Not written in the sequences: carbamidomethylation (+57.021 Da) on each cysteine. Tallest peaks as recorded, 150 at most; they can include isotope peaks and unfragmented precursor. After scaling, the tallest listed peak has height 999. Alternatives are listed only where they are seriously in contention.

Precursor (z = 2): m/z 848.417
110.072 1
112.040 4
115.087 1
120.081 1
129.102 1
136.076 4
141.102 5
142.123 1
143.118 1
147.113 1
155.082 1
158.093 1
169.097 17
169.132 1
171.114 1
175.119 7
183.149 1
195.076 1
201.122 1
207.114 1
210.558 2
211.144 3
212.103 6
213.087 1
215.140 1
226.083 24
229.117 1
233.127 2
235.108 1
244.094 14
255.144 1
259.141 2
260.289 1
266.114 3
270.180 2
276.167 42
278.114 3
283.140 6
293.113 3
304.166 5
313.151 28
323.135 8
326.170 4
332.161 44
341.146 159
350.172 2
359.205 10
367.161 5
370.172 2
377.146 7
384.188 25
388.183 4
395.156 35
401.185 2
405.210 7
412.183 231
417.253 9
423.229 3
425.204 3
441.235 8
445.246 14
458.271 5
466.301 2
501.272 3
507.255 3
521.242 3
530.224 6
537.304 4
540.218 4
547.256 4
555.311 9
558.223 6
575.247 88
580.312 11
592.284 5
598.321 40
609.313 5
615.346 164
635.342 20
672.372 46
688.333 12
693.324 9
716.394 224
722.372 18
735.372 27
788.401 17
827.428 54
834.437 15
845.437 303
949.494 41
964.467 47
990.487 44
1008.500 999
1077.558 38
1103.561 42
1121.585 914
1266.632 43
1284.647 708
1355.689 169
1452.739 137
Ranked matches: {"(ac)-SNPAYLYETPLETR": "confident, 99%"}
Chemical formula: C76H114N18O26
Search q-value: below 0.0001
Measured neutral mass: 1694.819 Da
Residues whose order the peaks leave open: S1-N2, P10-L11
Fragment annotation:
136.076 Y immonium
141.102 internal-PA-CO
158.093 y1-NH3
169.097 internal-PA
175.119 y1
183.149 internal-PL-CO
207.114 internal-AY-CO
211.144 internal-PL
212.103 internal-NP
226.083 b2-H2O
235.108 internal-AY
244.094 b2
259.141 y2-NH3
276.167 y2
283.140 internal-NPA
293.113 internal-YE
313.151 a3
323.135 b3-H2O
332.161 internal-PAY
341.146 b3
384.188 a4
388.183 y3-NH3
395.156 b4-NH3
405.210 y3
412.183 b4
441.235 internal-ETPL
445.246 internal-PAYL
501.272 y4-NH3
547.256 a5
558.223 b5-NH3
575.247 b5
598.321 y5-NH3
615.346 y5
688.333 b6
716.394 y6
827.428 y7-H2O
845.437 y7
990.487 y8-H2O
1008.500 y8
1121.585 y9
1266.632 y10-H2O
1284.647 y10
1355.689 y11
1452.739 y12

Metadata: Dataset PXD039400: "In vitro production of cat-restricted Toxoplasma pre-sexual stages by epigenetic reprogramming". The study covers Homo sapiens and Toxoplasma gondii RH. Conditions of this sample: strain: RH AP2XII-1 mAID / AP2XI-2 mAID; material: infected human foreskin fibroblast cells; genotype: AP2XII-1 and AP2XI-2 conditional double knockdown (auxin-inducible degron); treatment: indole-3-acetic acid (AP2 depletion); time: 48 h; medium: DMEM with 10% fetal bovine serum. The proteins were cleaved with trypsin. Instrument for these spectra: Q Exactive HF.